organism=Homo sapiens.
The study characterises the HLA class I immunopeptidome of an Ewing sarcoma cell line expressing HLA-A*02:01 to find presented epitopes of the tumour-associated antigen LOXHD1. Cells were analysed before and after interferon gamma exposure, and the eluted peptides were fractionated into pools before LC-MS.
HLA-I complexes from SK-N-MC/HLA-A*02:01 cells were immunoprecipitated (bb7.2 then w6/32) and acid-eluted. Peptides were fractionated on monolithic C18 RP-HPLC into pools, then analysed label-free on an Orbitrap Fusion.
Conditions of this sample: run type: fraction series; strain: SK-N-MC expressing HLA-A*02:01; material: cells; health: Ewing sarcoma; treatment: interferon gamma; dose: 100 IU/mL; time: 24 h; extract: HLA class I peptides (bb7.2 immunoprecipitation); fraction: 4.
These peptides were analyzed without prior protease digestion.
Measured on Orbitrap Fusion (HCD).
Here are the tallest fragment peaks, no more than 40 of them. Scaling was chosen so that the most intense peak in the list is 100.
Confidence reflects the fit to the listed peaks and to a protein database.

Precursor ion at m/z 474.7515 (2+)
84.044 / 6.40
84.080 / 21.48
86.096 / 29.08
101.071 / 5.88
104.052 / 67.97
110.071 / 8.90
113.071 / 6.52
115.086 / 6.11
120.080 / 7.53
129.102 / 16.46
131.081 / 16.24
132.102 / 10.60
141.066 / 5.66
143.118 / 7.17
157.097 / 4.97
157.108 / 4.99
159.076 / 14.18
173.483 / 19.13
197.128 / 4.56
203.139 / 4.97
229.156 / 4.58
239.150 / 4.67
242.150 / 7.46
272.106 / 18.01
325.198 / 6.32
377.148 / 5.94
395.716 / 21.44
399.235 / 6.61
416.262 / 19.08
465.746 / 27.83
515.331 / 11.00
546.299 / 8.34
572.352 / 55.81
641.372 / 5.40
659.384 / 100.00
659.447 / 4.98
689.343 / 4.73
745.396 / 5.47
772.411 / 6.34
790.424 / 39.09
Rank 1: GTMSGVRQL
Confidence: very strong
Modifications: none
Elemental formula: C38H69N13O13S
Calculated mass: 947.4859 Da
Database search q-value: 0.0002
From protein: 3-hydroxy-3-methylglutaryl-coenzyme A reductase (HMGCR, P04035)
Position in protein: 182-190
Organism: Homo sapiens
Fragment matches:
84.044 / 6.40 (imm Q-NH3)
84.080 / 21.48 (unassigned)
86.096 / 29.08 (imm L/I)
101.071 / 5.88 (imm Q)
104.052 / 67.97 (imm M)
110.071 / 8.90 (unassigned)
113.071 / 6.52 (unassigned)
115.086 / 6.11 (unassigned)
120.080 / 7.53 (unassigned)
129.102 / 16.46 (GV-CO internal)
131.081 / 16.24 (a2)
132.102 / 10.60 (y1)
141.066 / 5.66 (b2-H2O)
143.118 / 7.17 (unassigned)
157.097 / 4.97 (GV internal)
157.108 / 4.99 (unassigned)
159.076 / 14.18 (b2)
173.483 / 19.13 (unassigned)
197.128 / 4.56 (unassigned)
203.139 / 4.97 (unassigned)
229.156 / 4.58 (unassigned)
239.150 / 4.67 (unassigned)
242.150 / 7.46 (y2-H2O)
272.106 / 18.01 (b3-H2O)
325.198 / 6.32 (unassigned)
377.148 / 5.94 (b4)
395.716 / 21.44 (y7²⁺)
399.235 / 6.61 (y3-NH3)
416.262 / 19.08 (y3)
465.746 / 27.83 (precursor-H2O²⁺)
515.331 / 11.00 (y4)
546.299 / 8.34 (unassigned)
572.352 / 55.81 (y5)
641.372 / 5.40 (y6-H2O)
659.384 / 100.00 (y6)
659.447 / 4.98 (unassigned)
689.343 / 4.73 (b7)
745.396 / 5.47 (unassigned)
772.411 / 6.34 (y7-H2O)
790.424 / 39.09 (y7)